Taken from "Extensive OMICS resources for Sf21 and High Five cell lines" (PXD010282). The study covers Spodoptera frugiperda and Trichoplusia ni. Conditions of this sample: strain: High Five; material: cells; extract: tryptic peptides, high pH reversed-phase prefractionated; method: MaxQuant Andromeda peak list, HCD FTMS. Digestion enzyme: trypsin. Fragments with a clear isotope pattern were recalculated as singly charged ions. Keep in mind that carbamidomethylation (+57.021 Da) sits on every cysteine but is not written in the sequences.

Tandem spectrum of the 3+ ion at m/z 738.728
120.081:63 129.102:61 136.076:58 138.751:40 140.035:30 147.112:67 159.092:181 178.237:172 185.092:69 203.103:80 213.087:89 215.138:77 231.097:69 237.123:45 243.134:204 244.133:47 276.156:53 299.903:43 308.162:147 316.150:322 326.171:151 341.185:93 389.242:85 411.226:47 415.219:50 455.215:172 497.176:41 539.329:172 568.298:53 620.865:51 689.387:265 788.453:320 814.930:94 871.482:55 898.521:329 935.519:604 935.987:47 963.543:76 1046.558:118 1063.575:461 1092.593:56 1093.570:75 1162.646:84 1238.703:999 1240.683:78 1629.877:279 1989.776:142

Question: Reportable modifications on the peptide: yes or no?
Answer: No, there is none to report.

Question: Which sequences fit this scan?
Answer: ETLELFGWPDKPVDVVLEK
Reliability: secure

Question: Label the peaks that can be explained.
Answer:
- y11, 1238.703
- y8, 898.521
- imm W, 159.092
- b4-H2O, 455.215
- b3-H2O, 326.171
- y14++, 814.930
- b2-H2O, 213.087
- y3, 389.242
- a2, 203.103
- b2, 231.097
- y1, 147.112
- imm F, 120.081
- y1-H2O, 129.102
- y15++, 871.482
- y2, 276.156
- b5-H2O, 568.298
- int(PVDV), 411.226
- y16++, 935.987

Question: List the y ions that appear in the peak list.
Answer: y1, y2, y3, y8, y11, y14, y15 and y16.

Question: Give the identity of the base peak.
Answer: Peak at m/z 1238.703, assigned y11: the last 11 residues (PDKPVDVVLEK), charge 1+.

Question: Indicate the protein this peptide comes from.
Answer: LOW QUALITY PROTEIN: gastrula zinc finger protein XlCGF26.1-like (LOC113504723, A0A7E5WQL4, Trichoplusia ni), residues 512 to 530; number of other genes with the same peptide: 1.